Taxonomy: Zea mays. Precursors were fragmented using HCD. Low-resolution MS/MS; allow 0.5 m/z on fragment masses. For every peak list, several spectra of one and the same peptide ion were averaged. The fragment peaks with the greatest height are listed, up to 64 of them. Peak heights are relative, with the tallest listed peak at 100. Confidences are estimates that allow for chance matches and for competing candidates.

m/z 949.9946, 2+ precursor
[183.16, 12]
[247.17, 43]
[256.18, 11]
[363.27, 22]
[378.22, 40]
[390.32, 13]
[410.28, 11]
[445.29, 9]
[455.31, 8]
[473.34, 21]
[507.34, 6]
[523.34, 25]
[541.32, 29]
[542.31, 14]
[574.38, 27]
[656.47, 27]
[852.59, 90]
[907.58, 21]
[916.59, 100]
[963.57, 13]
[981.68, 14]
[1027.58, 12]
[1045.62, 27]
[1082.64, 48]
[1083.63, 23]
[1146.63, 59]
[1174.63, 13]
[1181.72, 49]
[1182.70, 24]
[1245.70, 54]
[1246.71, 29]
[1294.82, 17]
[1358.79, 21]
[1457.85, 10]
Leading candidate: YTIYIVTEPVM[Oxidation]PLSEK 90%
Modifications: oxidation on M11
Elemental formula: C88H139N17O27S
Explained intensity: 50%
Backbone bonds with an ion: 7 of 15
Order taken from the database: Y1-I3, P9-L13, S14-K16
Peak assignments: [(363.27, "y(3)"), (916.59, "y(8)"), (1045.62, "y(9)"), (1146.63, "y(10)"), (1245.70, "y(11)"), (1358.79, "y(12)"), (378.22, "b(3)"), (541.32, "b(4)"), (1027.58, "y(9)-H2O"), (247.17, "b(2)-H2O"), (523.34, "b(4)-H2O"), (542.31, "b(4) 13C"), (1246.71, "y(11) 13C")]